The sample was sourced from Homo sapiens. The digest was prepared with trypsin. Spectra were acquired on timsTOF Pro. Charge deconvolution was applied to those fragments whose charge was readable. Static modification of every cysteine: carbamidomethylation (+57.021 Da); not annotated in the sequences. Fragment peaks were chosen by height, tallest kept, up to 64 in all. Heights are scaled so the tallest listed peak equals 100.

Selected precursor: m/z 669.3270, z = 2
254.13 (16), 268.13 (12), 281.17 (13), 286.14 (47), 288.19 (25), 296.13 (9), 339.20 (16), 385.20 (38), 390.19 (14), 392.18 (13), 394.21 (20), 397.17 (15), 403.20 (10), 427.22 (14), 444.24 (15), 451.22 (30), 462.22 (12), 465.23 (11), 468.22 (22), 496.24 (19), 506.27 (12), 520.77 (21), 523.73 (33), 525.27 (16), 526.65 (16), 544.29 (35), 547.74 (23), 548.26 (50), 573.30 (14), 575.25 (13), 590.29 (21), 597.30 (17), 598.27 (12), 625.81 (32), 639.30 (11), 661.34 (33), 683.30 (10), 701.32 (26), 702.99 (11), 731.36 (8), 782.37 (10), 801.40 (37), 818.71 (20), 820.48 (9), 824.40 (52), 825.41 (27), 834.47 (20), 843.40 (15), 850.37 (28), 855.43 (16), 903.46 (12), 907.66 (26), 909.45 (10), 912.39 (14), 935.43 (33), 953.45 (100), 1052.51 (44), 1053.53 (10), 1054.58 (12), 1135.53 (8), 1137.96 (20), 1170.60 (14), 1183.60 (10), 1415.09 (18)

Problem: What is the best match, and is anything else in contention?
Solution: SPTVEYISAHPH - very strong

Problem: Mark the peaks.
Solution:
390.19,y3 +HPH
548.26,y5 +SA
661.34,y6 +I
824.40,y7 +Y
953.45,y8 +E
1052.51,y9 +V
625.81,y11(2+) +PT
286.14,b3 +SPT
385.20,b4 +V
935.43,y8-H2O
468.22,y8-H2O(2+)
1135.53,y10-H2O
268.13,b3-H2O
496.24,b5-H2O
296.13,int. SAH
392.18,int. VEY
427.22,int. PTVE

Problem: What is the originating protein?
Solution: Calcium-binding protein 39-like (CAB39L, Q9H9S4), residues 113 to 124.